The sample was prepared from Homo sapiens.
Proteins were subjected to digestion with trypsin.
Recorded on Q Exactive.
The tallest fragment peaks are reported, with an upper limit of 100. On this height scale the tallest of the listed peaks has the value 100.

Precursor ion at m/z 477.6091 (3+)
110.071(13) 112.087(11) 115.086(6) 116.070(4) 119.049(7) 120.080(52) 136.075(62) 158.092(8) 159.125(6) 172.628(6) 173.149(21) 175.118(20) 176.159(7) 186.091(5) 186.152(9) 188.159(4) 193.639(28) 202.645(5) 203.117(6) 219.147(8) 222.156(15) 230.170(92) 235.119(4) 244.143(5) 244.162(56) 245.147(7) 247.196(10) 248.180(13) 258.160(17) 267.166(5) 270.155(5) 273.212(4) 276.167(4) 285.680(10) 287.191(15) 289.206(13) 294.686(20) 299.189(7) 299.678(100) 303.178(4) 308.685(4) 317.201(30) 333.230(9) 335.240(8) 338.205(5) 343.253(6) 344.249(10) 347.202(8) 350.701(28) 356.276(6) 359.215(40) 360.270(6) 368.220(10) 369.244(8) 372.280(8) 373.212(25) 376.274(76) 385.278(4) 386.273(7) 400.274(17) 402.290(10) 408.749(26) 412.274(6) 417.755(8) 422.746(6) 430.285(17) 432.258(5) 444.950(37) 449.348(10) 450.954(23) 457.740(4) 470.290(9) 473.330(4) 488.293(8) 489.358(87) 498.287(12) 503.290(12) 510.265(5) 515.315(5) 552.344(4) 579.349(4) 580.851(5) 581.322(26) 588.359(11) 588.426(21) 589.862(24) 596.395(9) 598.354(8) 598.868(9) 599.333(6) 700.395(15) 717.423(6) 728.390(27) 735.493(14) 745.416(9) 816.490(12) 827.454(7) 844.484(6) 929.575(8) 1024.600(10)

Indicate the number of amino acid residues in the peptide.
The peptide has 7 residues.

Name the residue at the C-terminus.
The residue is lysine (K).

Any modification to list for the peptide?
Yes. Modification(s): a TMT 6/10/11-plex tag on the N-terminus, phosphorylation on T3 and a TMT 6/10/11-plex tag on K7.

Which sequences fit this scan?
[TMT6plex]-RET[Phospho]FVLK[TMT6plex]
Match confidence: 99%

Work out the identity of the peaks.
112.087 (imm R-NH3); 120.080 (imm F); 193.639 (b1++); 230.170 (whole tag); 258.160 (b2++); 299.678 (b3-H3PO4++); 373.212 (b4-H3PO4++); 376.274 (y1); 386.273 (b1); 422.746 (b5-H3PO4++); 444.950 (prec-H3PO4+++); 489.358 (y2); 498.287 (b2-NH3); 515.315 (b2); 588.426 (y3); 598.354 (b3-H3PO4); 735.493 (y4); 745.416 (b4-H3PO4); 844.484 (b5-H3PO4)

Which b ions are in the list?
b1 and b2.